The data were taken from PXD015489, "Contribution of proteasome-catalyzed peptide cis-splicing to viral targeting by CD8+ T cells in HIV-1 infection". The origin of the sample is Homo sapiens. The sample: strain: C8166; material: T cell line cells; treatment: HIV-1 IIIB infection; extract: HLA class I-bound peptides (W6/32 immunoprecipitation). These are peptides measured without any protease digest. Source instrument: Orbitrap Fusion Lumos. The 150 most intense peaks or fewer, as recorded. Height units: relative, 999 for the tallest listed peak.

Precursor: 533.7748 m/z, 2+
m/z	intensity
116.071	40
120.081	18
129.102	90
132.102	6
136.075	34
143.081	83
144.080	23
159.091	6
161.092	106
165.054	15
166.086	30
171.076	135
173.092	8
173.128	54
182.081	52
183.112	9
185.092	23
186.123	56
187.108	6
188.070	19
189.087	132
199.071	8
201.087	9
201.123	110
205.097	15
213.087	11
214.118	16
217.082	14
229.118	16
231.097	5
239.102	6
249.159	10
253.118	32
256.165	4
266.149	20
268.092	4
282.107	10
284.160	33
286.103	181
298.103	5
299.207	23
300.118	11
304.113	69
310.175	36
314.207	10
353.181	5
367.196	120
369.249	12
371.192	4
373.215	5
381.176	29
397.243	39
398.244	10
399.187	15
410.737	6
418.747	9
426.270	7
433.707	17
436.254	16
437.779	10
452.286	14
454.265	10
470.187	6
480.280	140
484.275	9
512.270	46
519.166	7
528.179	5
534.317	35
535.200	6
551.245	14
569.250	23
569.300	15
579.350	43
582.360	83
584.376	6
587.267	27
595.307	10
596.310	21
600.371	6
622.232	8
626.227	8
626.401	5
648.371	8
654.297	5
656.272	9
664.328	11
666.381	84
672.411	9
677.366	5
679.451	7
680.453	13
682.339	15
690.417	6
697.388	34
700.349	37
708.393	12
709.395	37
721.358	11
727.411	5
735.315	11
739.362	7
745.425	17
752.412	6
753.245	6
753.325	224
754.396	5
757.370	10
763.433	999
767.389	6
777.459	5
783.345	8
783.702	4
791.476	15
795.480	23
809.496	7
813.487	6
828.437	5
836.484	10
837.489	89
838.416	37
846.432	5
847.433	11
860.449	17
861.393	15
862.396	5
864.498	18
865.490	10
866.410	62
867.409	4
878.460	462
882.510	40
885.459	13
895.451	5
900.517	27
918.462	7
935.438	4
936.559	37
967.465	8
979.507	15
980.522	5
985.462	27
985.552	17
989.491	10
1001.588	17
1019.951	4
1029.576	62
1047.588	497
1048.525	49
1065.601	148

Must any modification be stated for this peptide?
Nope.

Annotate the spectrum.
| m/z | ion |
|---|---|
| 182.081 | y1 +Y |
| 310.175 | y2 +K |
| 367.196 | y3 +G |
| 480.280 | y4 +L |
| 579.350 | y5 +V |
| 666.381 | y6 +S |
| 763.433 | y7 +P |
| 878.460 | y8 +D |
| 979.507 | y9 +T |
| 189.087 | b2 +ST |
| 304.113 | b3 +D |
| 587.267 | b6 +PSV |
| 700.349 | b7 +L |
| 757.370 | b8 +G |
| 885.459 | b9 +K |
| 648.371 | y6-H2O |
| 745.425 | y7-H2O |
| 373.215 | y7-H2O^2 |
| 860.449 | y8-H2O |
| 171.076 | b2-H2O |
| 286.103 | b3-H2O |
| 470.187 | b5-H2O |
| 569.250 | b6-H2O |
| 682.339 | b7-H2O |
| 739.362 | b8-H2O |
| 161.092 | a2 |
| 185.092 | internal PS |
| 186.123 | internal GK |
| 187.108 | internal SV |
| 199.071 | internal TD-H2O |
| 213.087 | internal DP |
| 217.082 | internal TD |
| 266.149 | internal PSV-H2O |
| 282.107 | internal DPS-H2O |
| 284.160 | internal PSV |
| 299.207 | internal LGK |
| 300.118 | internal DPS |
| 397.243 | internal PSVL |
| 399.187 | internal DPSV |
| 454.265 | internal PSVLG |
| 582.360 | internal PSVLGK |
| 136.075 | immonium Y |
| 398.244 | internal PSVL+i |

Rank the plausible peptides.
{"STDPSVLGKY": "secure, 99%"}

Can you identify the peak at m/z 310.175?
Peak m/z 310.175 -> y2: the last 2 residues (KY), charge 1+.

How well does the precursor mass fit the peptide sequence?
A theoretical m/z of 533.7744 puts the error at +0.8 ppm.

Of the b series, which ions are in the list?
b2, b3, b6, b7, b8 and b9.